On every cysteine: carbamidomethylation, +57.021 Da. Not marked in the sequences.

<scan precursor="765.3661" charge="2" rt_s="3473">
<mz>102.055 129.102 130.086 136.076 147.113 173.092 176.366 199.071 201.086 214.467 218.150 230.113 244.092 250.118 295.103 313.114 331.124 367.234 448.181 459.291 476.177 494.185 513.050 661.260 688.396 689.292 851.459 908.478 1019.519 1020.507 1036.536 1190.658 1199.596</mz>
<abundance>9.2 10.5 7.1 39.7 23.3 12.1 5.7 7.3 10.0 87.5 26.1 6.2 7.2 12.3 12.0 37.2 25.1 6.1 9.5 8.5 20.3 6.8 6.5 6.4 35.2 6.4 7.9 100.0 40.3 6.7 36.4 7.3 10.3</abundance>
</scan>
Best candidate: ESNYQGYTQQIAK - 99%
PTMs: none
Chemical formula: C66H100N18O24
Cleavages seen: 8 of 12
Observed mass: 1528.718 Da
Order not fixed by the main ion series: E1-N3, T8-Q9, Q10-I11
Marked peaks:
- y8, 908.478
- y9-NH3, 1019.519
- immonium Y, 136.076
- b3-H2O, 313.114
- y9, 1036.536
- y6, 688.396
- y2, 218.150
- b3, 331.124
- y1, 147.113
- b4-H2O, 476.177
- y1-H2O, 129.102
- y10, 1199.596
- a1, 102.055
- y4, 459.291
- y7, 851.459
- b2-H2O, 199.071
- y1-NH3, 130.086
- b4, 494.185
- b6-H2O, 661.260
- int. TQ, 230.113

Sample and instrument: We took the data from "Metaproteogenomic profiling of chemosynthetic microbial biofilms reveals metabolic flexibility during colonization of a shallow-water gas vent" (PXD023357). Sample details: organism: microbial mat metagenome (Epsilon- and Gammaproteobacteria); material: filamentous microbial biofilm; setting: shallow-water marine gas vent, about 3 m depth; extract: total protein, Laemmli buffer and urea, in-gel trypsin digest; method: label-free nanoLC-MS/MS, C18, Q Exactive HF, data-dependent acquisition. Proteins were cut into peptides with trypsin.